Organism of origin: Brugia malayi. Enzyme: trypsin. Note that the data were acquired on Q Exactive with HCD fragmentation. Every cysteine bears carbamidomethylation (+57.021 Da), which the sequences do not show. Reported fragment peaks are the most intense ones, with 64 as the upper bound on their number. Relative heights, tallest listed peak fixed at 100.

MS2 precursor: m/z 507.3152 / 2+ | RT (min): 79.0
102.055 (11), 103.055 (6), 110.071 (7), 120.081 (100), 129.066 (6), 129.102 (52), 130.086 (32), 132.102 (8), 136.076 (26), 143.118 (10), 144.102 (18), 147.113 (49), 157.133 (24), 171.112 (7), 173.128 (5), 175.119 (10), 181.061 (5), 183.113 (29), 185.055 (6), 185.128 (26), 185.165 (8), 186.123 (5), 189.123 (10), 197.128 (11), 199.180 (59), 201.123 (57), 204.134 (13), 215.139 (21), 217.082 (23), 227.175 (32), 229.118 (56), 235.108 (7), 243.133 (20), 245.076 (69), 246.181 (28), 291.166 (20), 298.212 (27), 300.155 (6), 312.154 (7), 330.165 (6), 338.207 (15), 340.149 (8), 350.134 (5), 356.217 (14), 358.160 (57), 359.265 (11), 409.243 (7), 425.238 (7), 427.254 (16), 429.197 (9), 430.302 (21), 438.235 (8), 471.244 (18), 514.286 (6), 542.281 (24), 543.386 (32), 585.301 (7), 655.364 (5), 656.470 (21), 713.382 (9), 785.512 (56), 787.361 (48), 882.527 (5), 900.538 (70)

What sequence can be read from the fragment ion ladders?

Precursor: m/z 507.3152; charge: 2+; neutral mass: 1012.616 Da.

y series, reading in from the C-terminus, initial value water plus a proton (19.018):
y1 147.113: +128.095 = K
y2 246.181: +99.068 = V
y3 359.265: +113.084 = L/I
y4 430.302: +71.037 = A
y5 543.386: +113.084 = L/I
y6 656.470: +113.084 = L/I
y7 785.512: +129.042 = E
y8 900.538: +115.026 = D
Interval from the last y ion to the full peptide (MH+): 113.09 = L/I

b ions, from the N-terminus, starting at a proton (1.007):
b2 229.118: +228.111 = a gap consistent with D + L/I, or E + V, or M + P
b3 358.160: +129.042 = E
b4 471.244: +113.084 = L/I
b6 655.364: +184.120 = a gap consistent with A + L/I
MH+ minus water minus the last b ion: 340.25 = a gap of unknown composition

The matched sequence, IDEILAIVK, has a theoretical mass of 1012.617 Da. The steps do not tell L from I, so the letters chosen there are not shown by the ladders.

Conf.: secure, 99%
Ions assigned:
mz,ion
147.113,y1
246.181,y2
359.265,y3
430.302,y4
543.386,y5
656.470,y6
785.512,y7
900.538,y8
229.118,b2
358.160,b3
471.244,b4
655.364,b6
129.102,y1-H2O
130.086,y1-NH3
882.527,y8-H2O
340.149,b3-H2O
201.123,a2
330.165,a3
298.212,internal ILA
338.207,internal EIL-H2O
356.217,internal EIL
427.254,internal EILA
102.055,E immonium
Further peaks fit a co-eluting peptide: LLSDFFSGK (2+), giving y2 204.134, b2 227.175, y3 291.166, y4 438.235, y5 585.301, y7 787.361